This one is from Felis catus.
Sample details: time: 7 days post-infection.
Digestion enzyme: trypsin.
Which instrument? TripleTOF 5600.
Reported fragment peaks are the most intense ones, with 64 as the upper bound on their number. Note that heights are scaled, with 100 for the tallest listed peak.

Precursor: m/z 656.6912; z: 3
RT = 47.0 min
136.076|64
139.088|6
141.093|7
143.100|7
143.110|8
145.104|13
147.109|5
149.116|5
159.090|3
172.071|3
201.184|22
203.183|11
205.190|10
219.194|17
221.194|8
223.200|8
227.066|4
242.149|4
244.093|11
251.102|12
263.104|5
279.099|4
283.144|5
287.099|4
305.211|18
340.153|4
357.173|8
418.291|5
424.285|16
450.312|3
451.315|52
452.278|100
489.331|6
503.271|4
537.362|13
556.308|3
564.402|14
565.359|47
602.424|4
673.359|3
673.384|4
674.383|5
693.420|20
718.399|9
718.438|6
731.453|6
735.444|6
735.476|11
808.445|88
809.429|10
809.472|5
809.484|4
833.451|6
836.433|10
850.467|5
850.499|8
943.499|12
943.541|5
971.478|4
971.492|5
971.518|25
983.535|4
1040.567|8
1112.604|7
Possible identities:
#1 [iTRAQ8plex]-FLQDYFDGNLK[iTRAQ8plex]: 0.99
Molecular formula: C78[13C]14H138N20[15N]2O25; Matched intensity: 65%; Backbone bonds with an ion: 9 of 10; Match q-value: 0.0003; Protein match: Protein disulfide-isomerase (PDIA3, A0ABI8ACP4); Measured neutral mass: 1967.052 Da
Ions assigned: 136.076 immonium Y; 172.071 int. GN; 242.149 int. LQ; 244.093 int. QD; 251.102 int. DY-CO; 279.099 int. DY; 287.099 int. DGN; 305.211 tag ion; 357.173 int. LQD; 424.285 a1; 451.315 y1; 452.278 b1; 537.362 a2; 564.402 y2; 565.359 b2; 693.420 b3; 718.438 y4-NH3; 735.476 y4; 808.445 b4; 833.451 y5-NH3; 850.499 y5; 971.518 b5